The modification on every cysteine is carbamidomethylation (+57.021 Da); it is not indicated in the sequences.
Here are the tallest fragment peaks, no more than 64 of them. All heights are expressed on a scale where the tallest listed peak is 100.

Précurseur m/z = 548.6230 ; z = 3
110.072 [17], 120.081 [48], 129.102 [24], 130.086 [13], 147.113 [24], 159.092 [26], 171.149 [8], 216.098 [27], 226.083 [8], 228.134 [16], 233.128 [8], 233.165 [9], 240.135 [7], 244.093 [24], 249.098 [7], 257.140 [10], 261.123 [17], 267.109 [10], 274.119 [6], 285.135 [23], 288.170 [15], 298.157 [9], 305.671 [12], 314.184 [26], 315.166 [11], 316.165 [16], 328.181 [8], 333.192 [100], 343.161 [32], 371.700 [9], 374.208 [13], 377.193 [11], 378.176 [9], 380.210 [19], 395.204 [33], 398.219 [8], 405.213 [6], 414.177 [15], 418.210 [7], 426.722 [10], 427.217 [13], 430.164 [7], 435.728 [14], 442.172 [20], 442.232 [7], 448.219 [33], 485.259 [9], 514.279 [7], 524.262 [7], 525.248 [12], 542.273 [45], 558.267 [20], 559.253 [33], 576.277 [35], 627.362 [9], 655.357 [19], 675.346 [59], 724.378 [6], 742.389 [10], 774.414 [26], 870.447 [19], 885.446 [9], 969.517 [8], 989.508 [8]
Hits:
1. KEHFISQVVQDWK 99%
Modifications: none
Elemental formula: C76H114N20O21
Calculated mass: 1642.8467 Da
Precursor error: +0.3 ppm
Backbone bonds with an ion: 10 of 12
Precursor neutral mass: 1642.847 Da
Annotated peaks: 110.072 [Imm-H] | 120.081 [Imm-F] | 129.102 [y1-H2O] | 130.086 [y1-NH3] | 147.113 [y1] | 159.092 [Imm-W] | 216.098 [y3-NH3++] | 228.134 [QV internal] | 240.135 [b2-H2O] | 244.093 [QD internal] | 249.098 [EH-H2O internal] | 257.140 [HF-CO internal] | 267.109 [EH internal] | 285.135 [HF internal] | 315.166 [SQV internal] | 316.165 [y2-NH3] | 328.181 [b5++] | 333.192 [y2] | 343.161 [VQD internal] | 371.700 [b6++] | 377.193 [b3-H2O] | 378.176 [b3-NH3] | 395.204 [b3] | 398.219 [HFI internal] | 414.177 [EHF internal] | 426.722 [b7-H2O++] | 427.217 [b7-NH3++] | 435.728 [b7++] | 442.232 [VVQD internal] | 448.219 [y3] | 485.259 [b8++] | 514.279 [a4] | 524.262 [b4-H2O] | 525.248 [b4-NH3] | 542.273 [b4] | 558.267 [y4-H2O] | 559.253 [y4-NH3] | 576.277 [y4] | 627.362 [a5] | 655.357 [b5] | 675.346 [y5] | 724.378 [b6-H2O] | 742.389 [b6] | 774.414 [y6] | 870.447 [b7] | 885.446 [y7-NH3] | 969.517 [b8] | 989.508 [y8]

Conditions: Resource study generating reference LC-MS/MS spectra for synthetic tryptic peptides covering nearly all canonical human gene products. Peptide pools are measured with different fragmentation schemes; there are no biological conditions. The sample: run type: standard. Fragmentation was done with HCD. Source: synthetic peptides.